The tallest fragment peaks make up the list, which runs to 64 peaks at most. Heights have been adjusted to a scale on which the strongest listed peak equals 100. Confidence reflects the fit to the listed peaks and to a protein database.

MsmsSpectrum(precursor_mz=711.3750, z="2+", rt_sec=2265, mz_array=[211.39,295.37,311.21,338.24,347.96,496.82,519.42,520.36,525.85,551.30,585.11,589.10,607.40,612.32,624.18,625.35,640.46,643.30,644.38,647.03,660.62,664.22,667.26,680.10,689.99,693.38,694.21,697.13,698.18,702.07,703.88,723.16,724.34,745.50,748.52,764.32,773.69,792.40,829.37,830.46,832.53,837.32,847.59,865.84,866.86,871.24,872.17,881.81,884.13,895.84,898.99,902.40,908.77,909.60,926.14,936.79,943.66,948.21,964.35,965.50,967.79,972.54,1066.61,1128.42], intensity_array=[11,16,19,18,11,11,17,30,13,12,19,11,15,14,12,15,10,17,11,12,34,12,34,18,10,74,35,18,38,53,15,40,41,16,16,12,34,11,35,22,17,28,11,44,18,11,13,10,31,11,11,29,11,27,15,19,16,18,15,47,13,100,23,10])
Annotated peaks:
520.36	y4
667.26	y5 +M(+15.99)
724.34	y6 +G
837.32	y7 +L
965.50	y8 +Q
1066.61	y9 +T
647.03	y11++ +LL
585.11	b5
698.18	b6 +L
902.40	b8 +GM(+15.99)
338.24	b3-H2O
702.07	precursor-H2O++
Rank 1: ELLTQLGM(+15.99)PFQ(+0.98)K
Confidence: firm
Monoisotopic mass: 1420.7272 Da
Precursor mass error: +5.8 ppm
Precursor neutral mass: 1420.735 Da

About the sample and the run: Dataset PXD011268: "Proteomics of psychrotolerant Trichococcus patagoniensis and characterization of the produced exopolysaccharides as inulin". Sample from Trichococcus patagoniensis. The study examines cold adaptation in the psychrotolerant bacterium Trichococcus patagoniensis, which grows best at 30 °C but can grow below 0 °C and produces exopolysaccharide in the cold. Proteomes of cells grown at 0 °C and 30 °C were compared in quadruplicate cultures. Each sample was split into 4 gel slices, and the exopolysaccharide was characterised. Conditions of this sample: strain: DSM 18806T; material: cells; treatment: growth at 0 °C; extract: French press lysate, in-gel tryptic digest; fraction: gel slice d. The digestion used trypsin. Fragment spectra were generated by CID and measured on LTQ Orbitrap. Fragment tolerance: 0.5 m/z.